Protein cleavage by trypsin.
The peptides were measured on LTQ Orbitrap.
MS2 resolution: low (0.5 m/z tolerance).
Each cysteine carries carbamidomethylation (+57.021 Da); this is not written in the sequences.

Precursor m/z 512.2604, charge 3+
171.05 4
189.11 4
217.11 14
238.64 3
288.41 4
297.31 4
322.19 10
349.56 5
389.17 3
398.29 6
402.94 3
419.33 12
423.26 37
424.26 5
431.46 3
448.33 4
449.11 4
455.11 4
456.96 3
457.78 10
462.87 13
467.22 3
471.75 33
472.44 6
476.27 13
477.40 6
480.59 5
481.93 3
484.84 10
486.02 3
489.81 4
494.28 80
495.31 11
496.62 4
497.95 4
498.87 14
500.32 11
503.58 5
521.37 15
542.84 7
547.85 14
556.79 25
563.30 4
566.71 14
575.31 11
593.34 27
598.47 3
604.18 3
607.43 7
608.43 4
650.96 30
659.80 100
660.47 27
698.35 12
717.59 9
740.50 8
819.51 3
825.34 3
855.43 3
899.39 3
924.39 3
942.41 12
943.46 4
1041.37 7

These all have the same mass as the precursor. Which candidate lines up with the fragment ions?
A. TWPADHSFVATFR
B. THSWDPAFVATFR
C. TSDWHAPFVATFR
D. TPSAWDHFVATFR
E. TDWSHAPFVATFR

(E)

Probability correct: 0.99
Assigned peaks: 659.80: y(11)^2+; 494.28: y(4); 423.26: y(3); 471.75: b(8)^2+; 650.96: y(11)-H2O^2+; 593.34: y(5); 556.79: b(10)^2+; 521.37: b(9)^2+; 566.71: y(10)^2+; 217.11: b(2); 547.85: b(10)-H2O^2+; 476.27: y(4)-H2O; 462.87: b(8)-H2O^2+; 942.41: b(8); 419.33: y(7)^2+; 698.35: b(6); 495.31: y(4) isotope; 575.31: y(5)-H2O; 322.19: y(2); 717.59: y(12)^2+; 740.50: y(6); 607.43: b(11)^2+; 398.29: b(7)^2+; 424.26: y(3) isotope; 297.31: y(5)^2+; 943.46: b(8) isotope; 189.11: a(2); 924.39: b(8)-H2O